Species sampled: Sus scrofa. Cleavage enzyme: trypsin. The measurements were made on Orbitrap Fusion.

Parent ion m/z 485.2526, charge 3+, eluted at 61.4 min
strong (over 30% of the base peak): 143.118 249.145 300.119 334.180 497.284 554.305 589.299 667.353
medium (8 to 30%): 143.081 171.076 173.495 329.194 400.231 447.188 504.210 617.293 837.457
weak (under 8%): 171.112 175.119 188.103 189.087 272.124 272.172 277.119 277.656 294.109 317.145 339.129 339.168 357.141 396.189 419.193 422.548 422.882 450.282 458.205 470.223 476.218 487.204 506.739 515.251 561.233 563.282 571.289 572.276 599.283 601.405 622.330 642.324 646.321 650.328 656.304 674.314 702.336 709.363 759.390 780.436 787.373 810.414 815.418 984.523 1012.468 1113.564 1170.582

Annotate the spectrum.
175.119 is y(1)+ | 272.172 is y(2)+ | 329.194 is y(3)+ | 400.231 is y(4)+ | 497.284 is y(5)+ | 249.145 is y(5)++ | 554.305 is y(6)+ | 277.656 is y(6)++ | 667.353 is y(7)+ | 334.180 is y(7)++ | 780.436 is y(8)+ | 837.457 is y(9)+ | 984.523 is y(10)+ | 1113.564 is y(11)+ | 1170.582 is y(12)+ | 642.324 is y(13)++ | 171.112 is b(2)+ | 470.223 is b(5)+ | 617.293 is b(6)+ | 674.314 is b(7)+ | 650.328 is y(7)-NH3+ | 599.283 is b(6)-H2O+ | 656.304 is b(7)-H2O+ | 143.118 is a(2)+ | 589.299 is a(6)+ | 646.321 is a(7)+ | 143.081 is int(P[Oxidation]G-CO) | 171.076 is int(P[Oxidation]G) | 277.119 is int(EF) | 300.119 is int(P[Oxidation]GE) | 339.168 is int(P[Oxidation]GPA) | 396.189 is int(P[Oxidation]GPAG) | 447.188 is int(P[Oxidation]GEF) | 504.210 is int(P[Oxidation]GEFG)

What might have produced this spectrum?
GIP[Oxidation]GEFGLP[Oxidation]GPAGPR
Certainty: highly likely, 90%

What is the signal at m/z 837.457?
The ion observed at m/z 837.457 is y(9)+. It represents the last 9 residues (GLPGPAGPR), charge 1+.

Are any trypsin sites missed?
None present.

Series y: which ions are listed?
y1, y2, y3, y4, y5, y6, y7, y8, y9, y10, y11, y12 and y13.

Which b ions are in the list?
b2, b5, b6 and b7.